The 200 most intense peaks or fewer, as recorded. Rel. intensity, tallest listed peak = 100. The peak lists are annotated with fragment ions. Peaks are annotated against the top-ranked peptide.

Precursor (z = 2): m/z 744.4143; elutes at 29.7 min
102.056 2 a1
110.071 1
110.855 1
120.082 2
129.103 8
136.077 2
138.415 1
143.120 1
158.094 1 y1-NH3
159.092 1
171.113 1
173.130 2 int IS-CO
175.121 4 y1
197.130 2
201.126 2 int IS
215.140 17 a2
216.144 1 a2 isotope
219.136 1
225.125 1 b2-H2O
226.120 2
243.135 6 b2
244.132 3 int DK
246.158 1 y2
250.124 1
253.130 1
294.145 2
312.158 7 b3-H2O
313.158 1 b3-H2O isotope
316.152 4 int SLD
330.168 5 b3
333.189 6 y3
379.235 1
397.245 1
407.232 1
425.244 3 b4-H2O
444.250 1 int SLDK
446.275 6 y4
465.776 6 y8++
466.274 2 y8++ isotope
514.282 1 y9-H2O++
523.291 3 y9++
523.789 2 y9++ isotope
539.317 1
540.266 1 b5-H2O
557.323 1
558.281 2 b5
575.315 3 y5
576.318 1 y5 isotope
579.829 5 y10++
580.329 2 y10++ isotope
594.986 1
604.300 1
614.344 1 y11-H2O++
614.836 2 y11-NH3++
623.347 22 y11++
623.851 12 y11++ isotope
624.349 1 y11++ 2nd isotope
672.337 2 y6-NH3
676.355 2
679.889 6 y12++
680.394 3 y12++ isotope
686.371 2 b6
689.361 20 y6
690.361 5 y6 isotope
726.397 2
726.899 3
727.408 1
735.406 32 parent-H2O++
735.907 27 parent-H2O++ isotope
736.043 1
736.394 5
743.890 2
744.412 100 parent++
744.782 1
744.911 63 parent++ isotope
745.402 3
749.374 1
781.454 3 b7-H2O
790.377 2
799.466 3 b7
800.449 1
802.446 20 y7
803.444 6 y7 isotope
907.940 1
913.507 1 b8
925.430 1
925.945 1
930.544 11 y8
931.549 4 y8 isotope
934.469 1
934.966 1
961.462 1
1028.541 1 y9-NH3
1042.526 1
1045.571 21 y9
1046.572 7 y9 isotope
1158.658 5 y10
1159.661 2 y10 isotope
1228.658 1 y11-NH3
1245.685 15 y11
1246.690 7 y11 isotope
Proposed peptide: EISLDKINEISAR (confidence 0.99)
Mods: none
Molecular formula: C63H110N18O23
Precursor mass error: +10.0 ppm
Explained intensity: 89%
Backbone bonds with an ion: 12 of 12
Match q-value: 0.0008
Observed mass: 1486.814 Da
Specificity: one end was not made by the enzyme

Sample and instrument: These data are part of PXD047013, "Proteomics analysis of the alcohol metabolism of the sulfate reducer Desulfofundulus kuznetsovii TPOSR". Sample source (organism): Desulfofundulus sp. TPOSR. Conditions of this sample: strain: TPOSR (DSM 110707); genome: GCF_011393055.1; material: cells; treatment: methanol (20 mM) as electron donor; time: mid-exponential phase. The digesting enzyme was trypsin. Mass spectrometer: Orbitrap Exploris 480. Fragmentation method: HCD.